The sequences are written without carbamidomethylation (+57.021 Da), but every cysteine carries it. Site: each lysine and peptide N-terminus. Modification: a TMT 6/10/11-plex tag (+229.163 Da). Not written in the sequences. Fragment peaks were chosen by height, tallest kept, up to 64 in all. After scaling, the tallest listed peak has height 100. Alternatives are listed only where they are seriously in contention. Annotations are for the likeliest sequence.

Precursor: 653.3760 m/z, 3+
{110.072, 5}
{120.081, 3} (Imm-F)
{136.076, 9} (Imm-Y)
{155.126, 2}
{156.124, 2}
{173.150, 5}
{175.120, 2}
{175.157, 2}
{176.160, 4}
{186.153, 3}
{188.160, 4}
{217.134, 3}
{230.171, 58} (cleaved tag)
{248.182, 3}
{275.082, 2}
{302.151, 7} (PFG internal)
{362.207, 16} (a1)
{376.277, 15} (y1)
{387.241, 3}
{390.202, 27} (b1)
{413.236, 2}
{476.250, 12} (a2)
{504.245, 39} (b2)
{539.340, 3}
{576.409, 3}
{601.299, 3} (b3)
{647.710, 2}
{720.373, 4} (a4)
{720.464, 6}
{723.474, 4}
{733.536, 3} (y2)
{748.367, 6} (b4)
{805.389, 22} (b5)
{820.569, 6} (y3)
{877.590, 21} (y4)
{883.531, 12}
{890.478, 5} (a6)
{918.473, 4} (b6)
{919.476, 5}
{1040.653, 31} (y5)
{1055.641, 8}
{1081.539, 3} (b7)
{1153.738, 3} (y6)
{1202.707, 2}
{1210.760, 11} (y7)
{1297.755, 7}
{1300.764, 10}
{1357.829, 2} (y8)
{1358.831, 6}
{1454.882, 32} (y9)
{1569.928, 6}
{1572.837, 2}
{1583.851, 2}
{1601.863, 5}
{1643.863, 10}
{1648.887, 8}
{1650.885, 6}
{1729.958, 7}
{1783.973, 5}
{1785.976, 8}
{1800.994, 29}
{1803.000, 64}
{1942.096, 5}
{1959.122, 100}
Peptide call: CNPFGIYGSKK [high, 99%]
Modifications: only the fixed ones
Calculated mass: 1957.1064 Da
Precursor mass error: -0.1 ppm
Share of listed intensity explained: 48%
Bonds covered: 10 of 10
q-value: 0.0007
Neutral mass: 1957.106 Da
Order not shown by the fragments: none

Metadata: Origin (species): Homo sapiens. Sample details: strain: iPSC line with NKX2-1 GFP and SFTPC tdTomato reporters; material: iPSC-derived alveolar epithelial type 2 cells; genotype: doxycycline-inducible KRAS G12D in AAVS1; extract: whole proteome; tmt mix: doxycycline vs vehicle. Proteins were proteolysed with trypsin. Spectra were acquired on Q Exactive HF-X. Charge deconvolution was applied to those fragments whose charge was readable.